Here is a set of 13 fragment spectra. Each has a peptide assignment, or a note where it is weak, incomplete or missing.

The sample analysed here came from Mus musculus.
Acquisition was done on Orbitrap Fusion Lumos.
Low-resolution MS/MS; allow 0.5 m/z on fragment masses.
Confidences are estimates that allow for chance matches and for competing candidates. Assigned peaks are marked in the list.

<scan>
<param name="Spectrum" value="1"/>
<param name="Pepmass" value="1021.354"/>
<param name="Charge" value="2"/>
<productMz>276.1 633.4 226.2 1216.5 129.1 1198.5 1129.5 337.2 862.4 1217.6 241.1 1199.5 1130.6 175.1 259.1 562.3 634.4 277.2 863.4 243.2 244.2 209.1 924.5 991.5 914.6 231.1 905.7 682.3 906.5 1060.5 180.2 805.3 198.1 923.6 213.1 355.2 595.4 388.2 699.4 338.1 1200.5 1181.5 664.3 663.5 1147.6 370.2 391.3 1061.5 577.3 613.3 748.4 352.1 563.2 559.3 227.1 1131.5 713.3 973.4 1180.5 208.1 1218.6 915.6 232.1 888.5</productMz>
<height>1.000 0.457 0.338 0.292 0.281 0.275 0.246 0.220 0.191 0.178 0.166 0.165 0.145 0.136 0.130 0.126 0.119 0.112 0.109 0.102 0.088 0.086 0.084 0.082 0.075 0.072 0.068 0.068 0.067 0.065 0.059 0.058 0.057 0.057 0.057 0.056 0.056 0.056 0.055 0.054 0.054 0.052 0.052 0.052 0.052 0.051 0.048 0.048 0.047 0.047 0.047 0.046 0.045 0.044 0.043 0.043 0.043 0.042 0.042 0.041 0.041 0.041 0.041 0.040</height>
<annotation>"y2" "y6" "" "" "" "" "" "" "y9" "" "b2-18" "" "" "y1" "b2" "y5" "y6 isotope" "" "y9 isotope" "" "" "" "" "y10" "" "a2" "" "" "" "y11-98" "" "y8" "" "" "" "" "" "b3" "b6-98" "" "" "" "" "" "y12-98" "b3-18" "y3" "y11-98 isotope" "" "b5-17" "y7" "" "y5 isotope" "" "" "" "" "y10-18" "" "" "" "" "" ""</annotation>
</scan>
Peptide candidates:
* EEENKS(ph)SS(ph)EGGDAGNDTR (toss-up)
* EEENKS(ph)S(ph)SEGGDAGNDTR (long shot)
* EEENKSS(ph)S(ph)EGGDAGNDTR (long shot)
Localization is not certain.
Source protein: Hepatoma-derived growth factor-related protein 3 (Hdgfl3, Q9JMG7)

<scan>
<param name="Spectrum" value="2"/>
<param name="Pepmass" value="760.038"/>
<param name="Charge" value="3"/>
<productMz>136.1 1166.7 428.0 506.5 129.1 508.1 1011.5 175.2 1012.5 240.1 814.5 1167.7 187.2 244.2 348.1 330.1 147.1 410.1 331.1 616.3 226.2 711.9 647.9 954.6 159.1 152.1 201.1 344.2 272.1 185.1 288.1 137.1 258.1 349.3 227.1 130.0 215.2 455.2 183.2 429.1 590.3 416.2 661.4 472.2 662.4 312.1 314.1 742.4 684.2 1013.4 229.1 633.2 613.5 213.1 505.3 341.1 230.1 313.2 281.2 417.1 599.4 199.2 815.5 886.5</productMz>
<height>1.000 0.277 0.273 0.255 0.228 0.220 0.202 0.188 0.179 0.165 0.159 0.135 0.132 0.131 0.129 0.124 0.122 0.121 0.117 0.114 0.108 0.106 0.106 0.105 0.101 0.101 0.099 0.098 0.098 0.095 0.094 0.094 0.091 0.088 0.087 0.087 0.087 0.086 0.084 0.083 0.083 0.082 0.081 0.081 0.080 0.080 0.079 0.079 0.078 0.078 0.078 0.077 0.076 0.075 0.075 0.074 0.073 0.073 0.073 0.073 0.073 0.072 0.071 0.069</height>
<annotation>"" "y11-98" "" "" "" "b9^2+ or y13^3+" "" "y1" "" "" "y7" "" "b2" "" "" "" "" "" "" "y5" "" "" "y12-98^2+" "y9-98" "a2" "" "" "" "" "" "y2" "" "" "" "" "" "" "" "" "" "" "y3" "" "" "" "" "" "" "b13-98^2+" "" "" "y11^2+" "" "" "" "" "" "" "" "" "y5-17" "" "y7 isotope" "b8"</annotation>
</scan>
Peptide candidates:
* VSQDLDVEKPDAS(ph)PTSLQLR (near certain)
Explained intensity: 24% | Source protein: SAM and SH3 domain-containing protein 1 (Sash1, P59808)

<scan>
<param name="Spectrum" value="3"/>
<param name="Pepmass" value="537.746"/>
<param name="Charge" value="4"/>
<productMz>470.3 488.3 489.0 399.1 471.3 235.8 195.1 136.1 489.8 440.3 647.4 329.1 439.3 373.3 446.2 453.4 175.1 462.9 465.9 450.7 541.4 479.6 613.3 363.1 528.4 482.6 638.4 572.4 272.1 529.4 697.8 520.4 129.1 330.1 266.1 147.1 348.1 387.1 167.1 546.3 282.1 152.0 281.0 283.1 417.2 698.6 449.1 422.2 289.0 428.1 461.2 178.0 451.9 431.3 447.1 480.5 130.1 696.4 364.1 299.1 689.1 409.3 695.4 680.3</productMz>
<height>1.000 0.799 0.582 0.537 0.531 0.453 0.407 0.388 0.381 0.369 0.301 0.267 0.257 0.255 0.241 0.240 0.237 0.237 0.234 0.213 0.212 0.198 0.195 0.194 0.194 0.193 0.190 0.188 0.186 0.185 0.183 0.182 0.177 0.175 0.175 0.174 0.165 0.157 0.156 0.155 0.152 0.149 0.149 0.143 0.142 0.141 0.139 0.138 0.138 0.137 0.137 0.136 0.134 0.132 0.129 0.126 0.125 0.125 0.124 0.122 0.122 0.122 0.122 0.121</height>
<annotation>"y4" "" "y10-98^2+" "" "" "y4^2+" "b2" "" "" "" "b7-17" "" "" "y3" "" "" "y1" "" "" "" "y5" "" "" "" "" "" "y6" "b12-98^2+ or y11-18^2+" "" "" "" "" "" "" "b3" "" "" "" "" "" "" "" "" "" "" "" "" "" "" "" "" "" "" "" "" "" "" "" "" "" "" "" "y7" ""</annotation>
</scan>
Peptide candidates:
* GHAGGQRPEPSS(ph)PDGPAPPTR (likely)
* GHAGGQRPEPS(ph)SPDGPAPPTR (long shot)
Localization is not certain.
Source protein: GTP-binding protein REM 2 (Rem2, Q8VEL9)

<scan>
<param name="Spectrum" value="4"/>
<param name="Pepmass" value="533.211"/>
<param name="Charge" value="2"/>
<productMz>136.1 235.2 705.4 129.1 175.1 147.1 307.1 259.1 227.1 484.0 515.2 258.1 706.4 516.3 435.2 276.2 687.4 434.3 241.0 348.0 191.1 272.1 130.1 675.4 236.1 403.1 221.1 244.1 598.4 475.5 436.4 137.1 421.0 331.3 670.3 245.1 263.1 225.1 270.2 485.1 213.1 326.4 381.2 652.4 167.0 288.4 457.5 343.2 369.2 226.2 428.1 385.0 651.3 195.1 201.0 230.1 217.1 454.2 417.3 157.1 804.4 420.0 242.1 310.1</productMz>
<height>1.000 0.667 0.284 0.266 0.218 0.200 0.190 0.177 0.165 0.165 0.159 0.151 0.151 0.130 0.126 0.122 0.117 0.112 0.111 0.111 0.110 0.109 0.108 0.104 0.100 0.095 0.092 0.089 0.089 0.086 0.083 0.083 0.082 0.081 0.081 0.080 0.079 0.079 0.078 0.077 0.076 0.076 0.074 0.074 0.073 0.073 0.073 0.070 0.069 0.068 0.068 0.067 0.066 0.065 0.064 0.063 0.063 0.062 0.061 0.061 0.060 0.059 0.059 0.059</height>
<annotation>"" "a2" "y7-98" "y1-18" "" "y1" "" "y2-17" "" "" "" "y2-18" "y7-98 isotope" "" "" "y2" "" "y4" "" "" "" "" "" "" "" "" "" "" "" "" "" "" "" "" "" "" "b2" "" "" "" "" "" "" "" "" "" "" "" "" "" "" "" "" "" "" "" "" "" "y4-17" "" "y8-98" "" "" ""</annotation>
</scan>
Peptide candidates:
* YVS(ph)SDGTEK (likely)
* YVSS(ph)DGTEK (long shot)
Localization is not certain.
Source protein: Ankyrin-2 (Ank2, Q8C8R3)

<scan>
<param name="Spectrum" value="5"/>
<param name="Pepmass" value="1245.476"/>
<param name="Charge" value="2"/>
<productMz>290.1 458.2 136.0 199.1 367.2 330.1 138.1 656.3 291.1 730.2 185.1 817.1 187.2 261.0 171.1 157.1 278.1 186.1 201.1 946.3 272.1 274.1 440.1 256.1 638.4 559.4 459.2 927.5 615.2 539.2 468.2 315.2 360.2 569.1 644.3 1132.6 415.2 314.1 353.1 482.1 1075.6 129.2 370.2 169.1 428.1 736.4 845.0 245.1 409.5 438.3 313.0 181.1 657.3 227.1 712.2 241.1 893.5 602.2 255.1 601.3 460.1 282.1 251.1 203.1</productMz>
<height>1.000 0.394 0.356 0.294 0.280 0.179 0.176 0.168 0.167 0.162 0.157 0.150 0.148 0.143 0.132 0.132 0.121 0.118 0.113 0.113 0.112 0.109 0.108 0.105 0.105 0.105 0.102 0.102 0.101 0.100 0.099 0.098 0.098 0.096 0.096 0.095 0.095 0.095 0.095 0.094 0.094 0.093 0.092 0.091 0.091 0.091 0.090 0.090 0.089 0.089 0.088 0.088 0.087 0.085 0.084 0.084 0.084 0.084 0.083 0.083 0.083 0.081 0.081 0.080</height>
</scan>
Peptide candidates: unidentified

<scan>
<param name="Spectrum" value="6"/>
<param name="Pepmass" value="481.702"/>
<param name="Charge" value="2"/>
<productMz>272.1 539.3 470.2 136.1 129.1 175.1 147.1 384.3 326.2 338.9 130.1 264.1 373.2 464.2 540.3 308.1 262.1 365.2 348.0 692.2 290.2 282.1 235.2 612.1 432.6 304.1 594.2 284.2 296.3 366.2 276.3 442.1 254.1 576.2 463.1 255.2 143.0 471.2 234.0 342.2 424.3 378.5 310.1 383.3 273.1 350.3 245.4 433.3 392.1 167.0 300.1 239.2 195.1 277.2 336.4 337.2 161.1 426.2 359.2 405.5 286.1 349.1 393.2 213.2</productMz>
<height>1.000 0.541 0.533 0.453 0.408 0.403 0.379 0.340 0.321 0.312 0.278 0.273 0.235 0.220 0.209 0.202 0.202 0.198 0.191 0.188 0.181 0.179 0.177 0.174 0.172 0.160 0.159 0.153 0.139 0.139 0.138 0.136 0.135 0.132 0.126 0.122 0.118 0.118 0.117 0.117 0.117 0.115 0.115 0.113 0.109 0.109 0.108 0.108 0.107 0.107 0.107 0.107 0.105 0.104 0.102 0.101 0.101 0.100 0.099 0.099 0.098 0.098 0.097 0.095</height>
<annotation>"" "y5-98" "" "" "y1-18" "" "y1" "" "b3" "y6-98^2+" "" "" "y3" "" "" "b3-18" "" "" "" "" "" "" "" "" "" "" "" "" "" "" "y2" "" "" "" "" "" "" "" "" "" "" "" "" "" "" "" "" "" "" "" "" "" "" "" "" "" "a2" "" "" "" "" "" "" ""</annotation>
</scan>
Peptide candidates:
* STHPS(ph)PEK (near certain)
Explained intensity: 21% | Source protein: C-Jun-amino-terminal kinase-interacting protein 3 (Mapk8ip3, Q9ESN9)

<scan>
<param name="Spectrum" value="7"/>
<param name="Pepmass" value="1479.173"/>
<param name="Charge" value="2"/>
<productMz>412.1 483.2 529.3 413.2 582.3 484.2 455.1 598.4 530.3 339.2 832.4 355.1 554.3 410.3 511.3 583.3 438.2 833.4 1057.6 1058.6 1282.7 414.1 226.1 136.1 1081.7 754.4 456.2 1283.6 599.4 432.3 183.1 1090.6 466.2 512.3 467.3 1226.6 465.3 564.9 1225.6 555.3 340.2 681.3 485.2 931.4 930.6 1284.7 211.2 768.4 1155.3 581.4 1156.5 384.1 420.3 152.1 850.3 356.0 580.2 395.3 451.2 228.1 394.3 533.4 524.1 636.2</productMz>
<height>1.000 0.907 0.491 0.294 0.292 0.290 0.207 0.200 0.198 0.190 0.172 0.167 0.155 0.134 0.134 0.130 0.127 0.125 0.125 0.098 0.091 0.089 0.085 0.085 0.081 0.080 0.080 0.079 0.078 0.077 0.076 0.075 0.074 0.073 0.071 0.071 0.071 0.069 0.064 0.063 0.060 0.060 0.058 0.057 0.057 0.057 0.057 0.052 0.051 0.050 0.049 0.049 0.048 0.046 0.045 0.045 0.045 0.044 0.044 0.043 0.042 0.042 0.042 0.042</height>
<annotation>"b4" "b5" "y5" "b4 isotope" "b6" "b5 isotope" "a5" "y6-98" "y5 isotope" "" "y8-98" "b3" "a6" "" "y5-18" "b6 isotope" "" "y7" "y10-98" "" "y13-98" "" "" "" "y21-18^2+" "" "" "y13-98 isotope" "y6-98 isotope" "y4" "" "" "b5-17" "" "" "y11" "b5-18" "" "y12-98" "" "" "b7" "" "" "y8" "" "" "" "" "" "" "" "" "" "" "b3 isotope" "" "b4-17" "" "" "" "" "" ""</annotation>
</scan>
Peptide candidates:
* (pyro)-QENGAVVPLQAGDGEEGPAPQPHS(ph)PPSTK (near certain)
Explained intensity: 71% | Source protein: Proline-rich transmembrane protein 2 (Prrt2, E9PUL5)

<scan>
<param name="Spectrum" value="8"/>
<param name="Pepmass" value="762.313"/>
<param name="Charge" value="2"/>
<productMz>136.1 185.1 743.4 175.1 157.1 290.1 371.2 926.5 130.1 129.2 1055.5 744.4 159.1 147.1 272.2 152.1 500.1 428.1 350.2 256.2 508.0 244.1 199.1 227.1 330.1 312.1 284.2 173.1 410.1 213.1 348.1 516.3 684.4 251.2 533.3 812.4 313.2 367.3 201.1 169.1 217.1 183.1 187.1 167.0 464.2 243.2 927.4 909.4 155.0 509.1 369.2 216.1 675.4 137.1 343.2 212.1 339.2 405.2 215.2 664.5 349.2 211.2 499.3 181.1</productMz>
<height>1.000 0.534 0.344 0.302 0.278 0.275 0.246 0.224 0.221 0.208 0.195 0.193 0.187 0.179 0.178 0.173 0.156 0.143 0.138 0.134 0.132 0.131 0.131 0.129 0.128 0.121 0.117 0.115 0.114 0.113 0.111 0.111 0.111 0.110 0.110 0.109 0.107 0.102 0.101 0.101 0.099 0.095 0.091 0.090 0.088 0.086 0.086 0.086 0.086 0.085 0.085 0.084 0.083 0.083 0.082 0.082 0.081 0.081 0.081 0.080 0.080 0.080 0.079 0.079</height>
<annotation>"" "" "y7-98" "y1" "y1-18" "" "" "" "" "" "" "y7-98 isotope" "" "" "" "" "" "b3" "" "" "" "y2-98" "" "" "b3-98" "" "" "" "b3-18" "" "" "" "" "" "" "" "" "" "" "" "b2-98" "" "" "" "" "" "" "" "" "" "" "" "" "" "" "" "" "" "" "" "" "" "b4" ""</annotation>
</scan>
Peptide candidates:
* FS(ph)IAPSSLDPSS(ph)R (long shot)
* FSIAPS(ph)SLDPSS(ph)R (long shot)
* FS(ph)IAPSSLDPS(ph)SR (long shot)
* FS(ph)IAPSS(ph)LDPSSR (long shot)
Localization is not certain.

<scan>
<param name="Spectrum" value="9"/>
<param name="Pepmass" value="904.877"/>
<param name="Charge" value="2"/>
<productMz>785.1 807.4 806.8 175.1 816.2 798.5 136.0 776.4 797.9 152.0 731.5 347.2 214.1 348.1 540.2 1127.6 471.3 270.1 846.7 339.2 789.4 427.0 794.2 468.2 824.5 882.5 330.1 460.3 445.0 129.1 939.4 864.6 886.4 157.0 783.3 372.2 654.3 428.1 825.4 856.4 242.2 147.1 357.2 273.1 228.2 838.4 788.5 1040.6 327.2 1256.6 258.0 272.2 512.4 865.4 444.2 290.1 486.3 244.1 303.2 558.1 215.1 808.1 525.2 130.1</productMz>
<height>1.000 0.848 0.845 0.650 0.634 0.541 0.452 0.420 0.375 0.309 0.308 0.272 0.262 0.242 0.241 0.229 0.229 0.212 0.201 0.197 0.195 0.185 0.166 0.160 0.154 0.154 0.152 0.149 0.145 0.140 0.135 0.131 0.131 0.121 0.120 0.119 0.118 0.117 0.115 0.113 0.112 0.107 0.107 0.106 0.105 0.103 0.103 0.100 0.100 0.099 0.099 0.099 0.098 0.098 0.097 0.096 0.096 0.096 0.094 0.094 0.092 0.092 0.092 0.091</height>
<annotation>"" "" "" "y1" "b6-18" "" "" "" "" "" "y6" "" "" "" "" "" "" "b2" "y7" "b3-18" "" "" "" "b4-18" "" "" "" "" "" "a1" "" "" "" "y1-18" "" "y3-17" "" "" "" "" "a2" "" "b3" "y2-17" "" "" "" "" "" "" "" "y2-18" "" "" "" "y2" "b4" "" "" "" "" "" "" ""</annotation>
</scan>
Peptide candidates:
* RISET(ph)S(ph)EDQTLVDR (toss-up)
* RIS(ph)ETS(ph)EDQTLVDR (long shot)
* RIS(ph)ET(ph)SEDQTLVDR (long shot)
* RIS(ph)ETSEDQT(ph)LVDR (long shot)
Localization is not certain.
Source protein: Histamine H1 receptor (Hrh1, P70174)

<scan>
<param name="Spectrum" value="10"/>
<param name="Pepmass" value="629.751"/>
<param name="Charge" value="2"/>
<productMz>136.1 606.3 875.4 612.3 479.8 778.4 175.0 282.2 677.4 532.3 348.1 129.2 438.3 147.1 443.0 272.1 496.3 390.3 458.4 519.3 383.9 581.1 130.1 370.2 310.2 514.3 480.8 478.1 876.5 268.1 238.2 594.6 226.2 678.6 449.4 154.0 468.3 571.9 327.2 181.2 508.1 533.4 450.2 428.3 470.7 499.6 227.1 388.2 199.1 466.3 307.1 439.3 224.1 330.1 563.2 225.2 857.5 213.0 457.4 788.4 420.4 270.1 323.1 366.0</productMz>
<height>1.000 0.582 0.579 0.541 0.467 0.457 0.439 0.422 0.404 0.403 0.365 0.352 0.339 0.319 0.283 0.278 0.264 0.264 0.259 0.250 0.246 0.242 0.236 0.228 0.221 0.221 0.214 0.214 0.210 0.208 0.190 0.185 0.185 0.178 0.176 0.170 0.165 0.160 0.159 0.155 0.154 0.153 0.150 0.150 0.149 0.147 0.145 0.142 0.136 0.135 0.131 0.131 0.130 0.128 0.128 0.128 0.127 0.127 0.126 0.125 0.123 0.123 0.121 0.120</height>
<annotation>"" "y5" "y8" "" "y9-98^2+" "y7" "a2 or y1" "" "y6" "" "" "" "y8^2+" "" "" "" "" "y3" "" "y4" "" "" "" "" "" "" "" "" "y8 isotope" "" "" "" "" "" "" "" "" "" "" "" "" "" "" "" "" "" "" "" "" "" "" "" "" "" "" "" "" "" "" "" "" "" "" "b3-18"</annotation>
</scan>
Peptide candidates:
* DST(ph)PTASESQR (likely)
* DS(ph)TPTASESQR (long shot)
Localization is not certain.
Source protein: Protein bassoon (Bsn, O88737)

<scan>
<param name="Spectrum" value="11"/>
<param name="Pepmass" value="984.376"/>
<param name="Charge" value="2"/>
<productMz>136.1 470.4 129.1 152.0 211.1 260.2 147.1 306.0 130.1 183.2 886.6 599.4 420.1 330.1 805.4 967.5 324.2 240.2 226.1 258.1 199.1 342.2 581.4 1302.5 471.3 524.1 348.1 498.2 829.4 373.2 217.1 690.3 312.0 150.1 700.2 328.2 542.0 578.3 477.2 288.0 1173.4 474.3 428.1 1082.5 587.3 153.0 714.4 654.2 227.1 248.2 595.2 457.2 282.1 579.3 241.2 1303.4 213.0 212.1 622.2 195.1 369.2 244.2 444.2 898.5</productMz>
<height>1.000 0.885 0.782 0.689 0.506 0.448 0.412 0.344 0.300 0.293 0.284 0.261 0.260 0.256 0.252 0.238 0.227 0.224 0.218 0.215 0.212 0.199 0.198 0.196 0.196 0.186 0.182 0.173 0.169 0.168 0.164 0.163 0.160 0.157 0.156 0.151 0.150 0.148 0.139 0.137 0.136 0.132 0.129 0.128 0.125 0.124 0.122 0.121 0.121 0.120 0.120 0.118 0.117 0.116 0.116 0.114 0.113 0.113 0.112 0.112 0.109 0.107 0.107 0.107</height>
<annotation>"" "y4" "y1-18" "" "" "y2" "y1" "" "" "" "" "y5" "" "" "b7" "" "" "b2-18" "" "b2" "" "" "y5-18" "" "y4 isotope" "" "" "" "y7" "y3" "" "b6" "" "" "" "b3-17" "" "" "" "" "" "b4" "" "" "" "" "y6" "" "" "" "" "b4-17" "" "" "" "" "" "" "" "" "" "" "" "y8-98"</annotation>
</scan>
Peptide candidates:
* KESESEDS(ph)S(ph)DDEPLIK (near certain)
Explained intensity: 35% | Source protein: Protein DEK (Dek, Q7TNV0)

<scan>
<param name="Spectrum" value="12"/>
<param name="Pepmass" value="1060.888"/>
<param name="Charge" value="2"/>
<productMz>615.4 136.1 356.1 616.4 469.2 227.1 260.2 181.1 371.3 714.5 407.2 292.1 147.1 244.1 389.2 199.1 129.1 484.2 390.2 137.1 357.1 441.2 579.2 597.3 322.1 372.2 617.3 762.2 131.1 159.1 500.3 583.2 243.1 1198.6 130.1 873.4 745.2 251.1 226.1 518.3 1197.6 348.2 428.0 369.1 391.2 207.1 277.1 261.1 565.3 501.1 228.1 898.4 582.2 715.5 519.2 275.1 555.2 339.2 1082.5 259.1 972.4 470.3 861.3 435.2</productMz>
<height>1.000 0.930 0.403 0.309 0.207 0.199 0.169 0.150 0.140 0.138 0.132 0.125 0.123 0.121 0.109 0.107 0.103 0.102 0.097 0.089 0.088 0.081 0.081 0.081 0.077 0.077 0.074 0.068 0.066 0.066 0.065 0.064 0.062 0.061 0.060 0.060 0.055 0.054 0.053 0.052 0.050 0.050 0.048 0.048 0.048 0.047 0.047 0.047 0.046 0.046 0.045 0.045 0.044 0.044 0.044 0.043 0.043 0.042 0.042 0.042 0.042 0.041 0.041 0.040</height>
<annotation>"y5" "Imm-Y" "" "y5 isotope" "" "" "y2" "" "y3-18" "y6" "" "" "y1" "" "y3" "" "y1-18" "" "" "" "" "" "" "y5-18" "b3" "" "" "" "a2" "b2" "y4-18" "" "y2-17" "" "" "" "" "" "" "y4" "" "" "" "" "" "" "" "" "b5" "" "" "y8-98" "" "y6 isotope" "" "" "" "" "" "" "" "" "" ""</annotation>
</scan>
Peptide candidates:
* SAYQDYDS(ph)DS(ph)DVPEELK (toss-up)
* SAYQDY(ph)DSDS(ph)DVPEELK (long shot)
* SAYQDY(ph)DS(ph)DSDVPEELK (long shot)
Localization is not certain.
Source protein: Syndetin (Vps50, Q8CI71)

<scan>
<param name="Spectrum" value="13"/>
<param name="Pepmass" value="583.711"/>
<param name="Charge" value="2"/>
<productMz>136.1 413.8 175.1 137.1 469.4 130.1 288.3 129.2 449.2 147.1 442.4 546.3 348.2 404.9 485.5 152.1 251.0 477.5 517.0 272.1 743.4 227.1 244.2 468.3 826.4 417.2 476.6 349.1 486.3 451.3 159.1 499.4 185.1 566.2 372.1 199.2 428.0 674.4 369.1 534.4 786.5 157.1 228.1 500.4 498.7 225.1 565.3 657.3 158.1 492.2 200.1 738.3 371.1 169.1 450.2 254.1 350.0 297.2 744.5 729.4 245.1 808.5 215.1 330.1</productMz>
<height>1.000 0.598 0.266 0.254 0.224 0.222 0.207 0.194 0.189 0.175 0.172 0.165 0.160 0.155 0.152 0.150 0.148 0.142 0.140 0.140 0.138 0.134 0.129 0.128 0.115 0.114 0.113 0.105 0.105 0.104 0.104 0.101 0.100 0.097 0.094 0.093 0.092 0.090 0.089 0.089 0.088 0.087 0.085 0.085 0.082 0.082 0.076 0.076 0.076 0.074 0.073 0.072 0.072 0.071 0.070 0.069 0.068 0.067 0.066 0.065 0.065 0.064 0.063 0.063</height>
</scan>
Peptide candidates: unidentified